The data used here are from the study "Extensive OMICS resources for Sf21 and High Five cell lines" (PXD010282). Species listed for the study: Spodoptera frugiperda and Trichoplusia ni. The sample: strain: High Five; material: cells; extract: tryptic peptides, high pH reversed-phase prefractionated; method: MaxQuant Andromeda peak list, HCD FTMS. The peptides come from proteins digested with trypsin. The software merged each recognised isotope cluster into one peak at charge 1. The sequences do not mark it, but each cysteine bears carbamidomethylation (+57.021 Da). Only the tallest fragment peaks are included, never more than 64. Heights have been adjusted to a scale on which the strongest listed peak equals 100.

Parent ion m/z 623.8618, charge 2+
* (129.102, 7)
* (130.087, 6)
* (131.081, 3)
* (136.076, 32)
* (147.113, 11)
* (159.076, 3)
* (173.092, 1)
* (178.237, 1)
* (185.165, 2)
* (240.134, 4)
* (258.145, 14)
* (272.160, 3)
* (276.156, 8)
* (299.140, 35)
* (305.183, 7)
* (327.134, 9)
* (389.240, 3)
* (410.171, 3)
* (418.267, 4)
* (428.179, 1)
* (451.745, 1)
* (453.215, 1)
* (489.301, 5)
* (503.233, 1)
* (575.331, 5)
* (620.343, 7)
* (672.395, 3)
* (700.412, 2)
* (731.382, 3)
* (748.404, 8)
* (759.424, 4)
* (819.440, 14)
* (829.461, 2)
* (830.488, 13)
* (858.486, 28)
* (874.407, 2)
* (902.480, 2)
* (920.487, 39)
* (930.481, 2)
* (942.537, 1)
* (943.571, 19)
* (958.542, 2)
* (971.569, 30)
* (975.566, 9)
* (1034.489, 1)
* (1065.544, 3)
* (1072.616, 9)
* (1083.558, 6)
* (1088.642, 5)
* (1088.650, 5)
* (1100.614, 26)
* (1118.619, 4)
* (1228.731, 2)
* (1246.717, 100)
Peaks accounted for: 129.102: y1-H2O | 130.087: y1-NH3 | 131.081: a2 | 147.113: y1 | 159.076: b2 | 258.145: y2-H2O | 272.160: b3 | 276.156: y2 | 389.240: y3 | 575.331: b5 | 759.424: b7 | 830.488: a8 | 858.486: b8 | 943.571: a9 | 958.542: y8-NH3 | 971.569: b9 | 975.566: y8 | 1072.616: a10 | 1088.650: y9 | 1100.614: b10 | 1246.717: precursor
Rank 1: SAIFRPSVIEK
Probability: 99%
Modified residues: none | Chemical formula: C57H95N15O16 | Share of listed intensity explained: 59% | Cleavages seen: 7 of 10 | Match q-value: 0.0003 | Protein's organism: Trichoplusia ni